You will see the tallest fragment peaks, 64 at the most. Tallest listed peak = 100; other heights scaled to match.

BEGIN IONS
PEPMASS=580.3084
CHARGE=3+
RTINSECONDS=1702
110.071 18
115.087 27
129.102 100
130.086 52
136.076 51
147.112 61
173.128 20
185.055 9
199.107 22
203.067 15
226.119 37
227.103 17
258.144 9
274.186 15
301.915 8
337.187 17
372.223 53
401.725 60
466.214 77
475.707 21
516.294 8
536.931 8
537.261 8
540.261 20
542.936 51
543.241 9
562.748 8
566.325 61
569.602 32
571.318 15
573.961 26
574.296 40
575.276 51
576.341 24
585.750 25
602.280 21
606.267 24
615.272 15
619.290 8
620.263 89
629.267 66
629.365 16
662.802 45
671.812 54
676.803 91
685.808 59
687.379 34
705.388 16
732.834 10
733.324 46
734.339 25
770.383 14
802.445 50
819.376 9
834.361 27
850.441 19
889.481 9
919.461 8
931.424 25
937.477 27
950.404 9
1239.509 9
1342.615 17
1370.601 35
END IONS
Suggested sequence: IGSRSSVYSPESSVRK - 90%
PTMs: none
Chemical formula: C73H123N23O26
Matched intensity: 29%
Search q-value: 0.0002
Protein's organism: Mus musculus
Stretches of unproven order: I1-S3, R4-V7, S12-R15
Interpreted peaks: 147.112 y1, 576.341 y5, 705.388 y6, 802.445 y7, 401.725 y7^2+, 889.481 y8, 258.144 b3, 687.379 b7, 850.441 b8, 937.477 b9, 129.102 y1-18, 130.086 y1-17, 919.461 b9-18, 574.296 p-18^3+, 136.076 imm Y

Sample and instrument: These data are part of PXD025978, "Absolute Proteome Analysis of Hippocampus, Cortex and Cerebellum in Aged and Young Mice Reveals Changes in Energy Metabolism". Sample source (organism): Mus musculus. The sample: strain: C57BL/10J; extract: SDS lysate, MED FASP LysC and trypsin digest. enzyme=trypsin. MS/MS on Q Exactive HF, fragmentation by HCD.